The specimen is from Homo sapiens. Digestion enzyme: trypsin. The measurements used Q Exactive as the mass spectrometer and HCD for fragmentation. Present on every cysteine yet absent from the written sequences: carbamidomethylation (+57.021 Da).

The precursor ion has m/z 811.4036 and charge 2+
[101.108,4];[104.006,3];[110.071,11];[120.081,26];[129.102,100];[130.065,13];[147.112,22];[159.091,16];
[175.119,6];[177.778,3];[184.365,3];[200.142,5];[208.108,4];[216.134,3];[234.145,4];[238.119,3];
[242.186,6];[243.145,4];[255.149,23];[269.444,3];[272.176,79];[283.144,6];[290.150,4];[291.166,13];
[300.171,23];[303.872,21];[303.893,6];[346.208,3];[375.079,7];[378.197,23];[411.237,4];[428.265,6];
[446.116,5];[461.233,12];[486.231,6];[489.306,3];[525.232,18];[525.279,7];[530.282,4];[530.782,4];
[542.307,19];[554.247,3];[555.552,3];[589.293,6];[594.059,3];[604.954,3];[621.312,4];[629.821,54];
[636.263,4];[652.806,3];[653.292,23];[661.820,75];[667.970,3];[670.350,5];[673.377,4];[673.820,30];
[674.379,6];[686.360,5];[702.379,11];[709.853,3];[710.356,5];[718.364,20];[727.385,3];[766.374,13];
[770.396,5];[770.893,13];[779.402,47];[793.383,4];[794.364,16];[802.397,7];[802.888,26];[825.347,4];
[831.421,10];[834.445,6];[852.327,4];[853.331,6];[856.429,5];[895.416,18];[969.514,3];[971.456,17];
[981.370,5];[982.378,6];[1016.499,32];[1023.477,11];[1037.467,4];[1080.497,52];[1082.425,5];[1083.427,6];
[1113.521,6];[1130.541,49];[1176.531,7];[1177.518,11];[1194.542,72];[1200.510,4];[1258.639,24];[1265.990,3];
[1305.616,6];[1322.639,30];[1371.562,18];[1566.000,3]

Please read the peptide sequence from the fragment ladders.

The precursor's neutral mass is 1620.793 Da, given m/z 811.4036 and charge 2+.

The y series is read from the C-terminus and starts from water plus a proton (19.018):
y1 147.112: +128.094 = K
y2 234.145: +87.033 = S
y3 291.166: +57.021 = G
y4 378.197: +87.031 = S
y5 525.232: +147.035 = M(+15.99)
y6 653.292: +128.060 = Q
y7 766.374: +113.082 = L/I
y8 895.416: +129.042 = E
y9 1023.477: +128.061 = Q
y10 1080.497: +57.020 = G
y11 1194.542: +114.045 = N
y12 1322.639: +128.097 = K
Delta (MH+ - last y): 299.16 = a gap that fits L/I + W (order open)

b fragments, read from the N-terminus, starting with one proton (1.007):
b2 300.171: +299.164 = a gap that fits L/I + W (order open)
b3 428.265: +128.094 = K
b4 542.307: +114.042 = N
b6 727.385: +185.078 = a gap that fits A + N, or G + Q (order open)
b7 856.429: +129.044 = E
b8 969.514: +113.085 = L/I

Together the steps give [gap 299.164]KNGQELQM(+15.99)SGSK, with each open stretch written as its mass. Read L as L or I.

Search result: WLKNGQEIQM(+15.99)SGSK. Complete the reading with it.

WL accounts for the 299.164 gap (calc. 299.163).
Peptide mass: 1620.793 Da (calculated).

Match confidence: confident, 99%
Peak identities: 147.112 [y1] | 234.145 [y2] | 291.166 [y3] | 378.197 [y4] | 525.232 [y5] | 653.292 [y6] | 766.374 [y7] | 895.416 [y8] | 1023.477 [y9] | 1080.497 [y10] | 1194.542 [y11] | 1322.639 [y12] | 661.820 [y12^2] | 718.364 [y13^2] | 300.171 [b2] | 428.265 [b3] | 542.307 [b4] | 727.385 [b6] | 856.429 [b7] | 969.514 [b8] | 129.102 [y1-H2O] | 216.134 [y2-H2O] | 461.233 [y5-CH4SO] | 589.293 [y6-CH4SO] | 636.263 [y6-NH3] | 702.379 [y7-CH4SO] | 831.421 [y8-CH4SO] | 1016.499 [y10-CH4SO] | 1130.541 [y11-CH4SO] | 1176.531 [y11-H2O] | 1177.518 [y11-NH3] | 1258.639 [y12-CH4SO] | 1305.616 [y12-NH3] | 629.821 [y12-CH4SO^2] | 686.360 [y13-CH4SO^2] | 709.853 [y13-NH3^2] | 411.237 [b3-NH3] | 525.279 [b4-NH3] | 710.356 [b6-NH3] | 272.176 [a2] | 779.402 [p-CH4SO^2] | 802.397 [p-H2O^2] | 802.888 [p-NH3^2] | 242.186 [internal LK] | 243.145 [internal KN] | 101.108 [Imm-K] | 159.091 [Imm-W]